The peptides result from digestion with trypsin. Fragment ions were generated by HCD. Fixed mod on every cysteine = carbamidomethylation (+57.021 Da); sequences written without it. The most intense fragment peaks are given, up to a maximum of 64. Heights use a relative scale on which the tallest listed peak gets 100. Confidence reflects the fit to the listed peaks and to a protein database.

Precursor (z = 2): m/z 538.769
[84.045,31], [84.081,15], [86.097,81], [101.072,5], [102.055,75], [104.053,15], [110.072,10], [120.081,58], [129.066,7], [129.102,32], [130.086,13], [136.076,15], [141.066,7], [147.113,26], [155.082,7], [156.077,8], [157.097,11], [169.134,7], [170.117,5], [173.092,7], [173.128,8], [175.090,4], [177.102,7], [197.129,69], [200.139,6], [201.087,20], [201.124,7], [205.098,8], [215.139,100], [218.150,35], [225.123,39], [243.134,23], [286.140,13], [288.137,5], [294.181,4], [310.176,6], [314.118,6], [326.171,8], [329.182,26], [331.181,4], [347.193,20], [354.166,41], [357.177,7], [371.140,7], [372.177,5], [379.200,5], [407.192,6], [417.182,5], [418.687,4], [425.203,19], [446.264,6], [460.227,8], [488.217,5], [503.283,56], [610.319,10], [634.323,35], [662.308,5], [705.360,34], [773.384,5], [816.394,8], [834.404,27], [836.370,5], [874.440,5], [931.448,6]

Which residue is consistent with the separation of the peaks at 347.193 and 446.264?
For a gap of 99.071, the match is valine (V), with residue mass 99.068.

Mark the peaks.
147.113 [y1 +K], 218.150 [y2 +A], 347.193 [y3 +E], 446.264 [y4 +V], 503.283 [y5 +G], 634.323 [y6 +M], 705.360 [y7 +A], 834.404 [y8 +E], 243.134 [b2 +EL], 372.177 [b3 +E], 129.102 [y1-H2O], 130.086 [y1-NH3], 200.139 [y2-H2O], 201.124 [y2-NH3], 329.182 [y3-H2O], 816.394 [y8-H2O], 225.123 [b2-H2O], 354.166 [b3-H2O], 425.203 [b4-H2O], 102.055 [a1], 215.139 [a2], 157.097 [internal-GV], 173.092 [internal-EA-CO], 201.087 [internal-EA], 286.140 [internal-GVE], 288.137 [internal-MGV], 357.177 [internal-GVEA], 417.182 [internal-MGVE], 84.045 [imm E-H2O], 84.081 [imm K-NH3], 86.097 [imm L/I], 104.053 [imm M]

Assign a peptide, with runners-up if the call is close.
ELEAMGVEAK, 99%

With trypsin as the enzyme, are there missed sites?
None were missed.